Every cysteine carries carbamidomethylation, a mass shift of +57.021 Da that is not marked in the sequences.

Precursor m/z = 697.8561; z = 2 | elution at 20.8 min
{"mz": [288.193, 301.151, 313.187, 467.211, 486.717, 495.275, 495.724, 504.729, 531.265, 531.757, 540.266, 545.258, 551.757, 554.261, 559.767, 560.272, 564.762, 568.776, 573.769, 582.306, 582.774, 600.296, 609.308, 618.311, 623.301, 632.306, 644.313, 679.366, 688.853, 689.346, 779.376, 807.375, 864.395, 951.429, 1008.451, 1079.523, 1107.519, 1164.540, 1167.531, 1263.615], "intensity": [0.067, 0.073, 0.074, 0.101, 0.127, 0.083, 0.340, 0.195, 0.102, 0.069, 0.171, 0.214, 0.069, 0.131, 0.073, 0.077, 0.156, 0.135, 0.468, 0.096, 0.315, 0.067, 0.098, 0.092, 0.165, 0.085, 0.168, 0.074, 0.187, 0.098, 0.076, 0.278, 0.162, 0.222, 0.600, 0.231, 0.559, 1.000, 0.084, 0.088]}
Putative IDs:
- GRGGGTGTYGSGVGVL | very high, 99%
Precursor error: +1.9 ppm
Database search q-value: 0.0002
Protein match: FHA domain/TonB domain protein (MXAN_4867, Q1D2U8)
Precursor neutral mass: 1393.698 Da
Marked peaks:
m/z 288.193: y3
m/z 301.151: internal GSGV
m/z 313.187: internal GVGV
m/z 467.211: b11-H2O(2+)
m/z 495.724: b12-H2O(2+)
m/z 504.729: b12(2+)
m/z 545.258: b13-H2O(2+)
m/z 554.261: b13(2+)
m/z 573.769: b14-H2O(2+)
m/z 582.774: b14(2+)
m/z 623.301: b15-H2O(2+)
m/z 632.306: b15(2+)
m/z 644.313: b8
m/z 688.853: parent-H2O(2+)
m/z 689.346: parent-NH3(2+)
m/z 779.376: a9
m/z 807.375: b9
m/z 864.395: b10
m/z 951.429: b11
m/z 1008.451: b12
m/z 1079.523: a13
m/z 1107.519: b13
m/z 1164.540: b14
m/z 1263.615: b15

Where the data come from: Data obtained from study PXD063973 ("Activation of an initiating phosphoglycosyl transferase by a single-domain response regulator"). Taxonomy: Myxococcus xanthus DK 1622. Experimental condition: strain: DK1622 background; material: cells. For digestion, trypsin was used. MS instrument: Orbitrap Exploris 480 | fragmentation: HCD.